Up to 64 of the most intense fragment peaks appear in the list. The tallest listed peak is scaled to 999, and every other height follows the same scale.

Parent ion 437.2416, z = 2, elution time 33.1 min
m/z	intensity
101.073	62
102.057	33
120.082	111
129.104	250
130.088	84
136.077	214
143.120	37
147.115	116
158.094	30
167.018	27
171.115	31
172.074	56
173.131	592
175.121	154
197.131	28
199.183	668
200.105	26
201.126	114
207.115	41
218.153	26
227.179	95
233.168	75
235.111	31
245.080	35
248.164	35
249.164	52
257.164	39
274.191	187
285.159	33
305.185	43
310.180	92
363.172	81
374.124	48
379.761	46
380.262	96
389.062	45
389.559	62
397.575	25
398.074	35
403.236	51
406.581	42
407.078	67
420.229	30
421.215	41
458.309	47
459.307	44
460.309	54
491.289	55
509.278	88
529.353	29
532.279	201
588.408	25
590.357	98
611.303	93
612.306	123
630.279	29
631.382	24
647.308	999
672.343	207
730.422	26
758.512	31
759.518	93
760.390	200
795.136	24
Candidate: LIDEEVR
Estimated probability: 0.50
Alternative assignments: LLDEEVR (confidence 0.50)
I/L variants: identical fragment masses.
Neutral mass: 872.469 Da
Fragment annotation (first sequence):
| m/z | ion |
|---|---|
| 175.121 | y1 |
| 274.191 | y2 |
| 403.236 | y3 |
| 532.279 | y4 |
| 647.308 | y5 |
| 760.390 | y6 |
| 227.179 | b2 |
| 158.094 | y1-NH3 |
| 257.164 | y2-NH3 |
| 630.279 | y5-NH3 |
| 199.183 | a2 |
| 245.080 | internal DE |
| 374.124 | internal DEE |
| 102.057 | immonium E |
Probable second peptide in the scan: NGIVSVSAK (2+), giving y1 147.115, b2 172.074, y2 218.153, b3 285.159, y3 305.185, y5 491.289, y6 590.357

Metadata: The sample: material: bacterial cells; medium: meat simulation medium; time: exponential growth phase. Cleavage enzyme: trypsin. Fragment spectra were generated by HCD and measured on Q Exactive HF-X.